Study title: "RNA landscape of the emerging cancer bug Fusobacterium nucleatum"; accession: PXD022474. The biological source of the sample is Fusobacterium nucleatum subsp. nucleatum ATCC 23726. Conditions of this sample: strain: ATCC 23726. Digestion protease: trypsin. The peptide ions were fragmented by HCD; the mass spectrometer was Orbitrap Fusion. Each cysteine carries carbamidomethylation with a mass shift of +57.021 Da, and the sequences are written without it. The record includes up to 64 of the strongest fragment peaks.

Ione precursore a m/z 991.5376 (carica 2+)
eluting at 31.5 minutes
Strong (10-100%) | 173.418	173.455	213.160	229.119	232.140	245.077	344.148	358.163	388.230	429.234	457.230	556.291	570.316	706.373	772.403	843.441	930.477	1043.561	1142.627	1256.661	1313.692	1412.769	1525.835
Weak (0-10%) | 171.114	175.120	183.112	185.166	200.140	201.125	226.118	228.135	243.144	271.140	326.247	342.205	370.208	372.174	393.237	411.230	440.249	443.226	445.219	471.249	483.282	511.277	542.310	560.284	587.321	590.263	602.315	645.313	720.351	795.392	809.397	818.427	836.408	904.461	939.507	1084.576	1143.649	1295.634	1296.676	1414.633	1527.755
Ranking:
#1 IDEVIVGNVLSAGQAQGVGR, 99%
Formula: C84H144N26O29 | Calculated monoisotopic mass: 1981.0593 Da | Intensity explained: 65% | Backbone bonds with an ion: 15 of 19 | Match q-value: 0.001 | Peptide ends: one end was not made by the enzyme
Peak annotations:
1313.692: y14
1043.561: y11
457.230: b4
1412.769: y15
358.163: b3
930.477: y10
229.119: b2
772.403: y8
1256.661: y13
843.441: y9
429.234: a4
1525.835: y16
570.316: b5
1142.627: y12
245.077: internal DE
232.140: y2
388.230: y4
213.160: internal VI
175.120: y1
1296.676: y14-NH3
201.125: a2
342.205: internal EVI
587.321: y6
185.166: internal VI-CO
370.208: internal VGNV
271.140: internal VGN
939.507: b9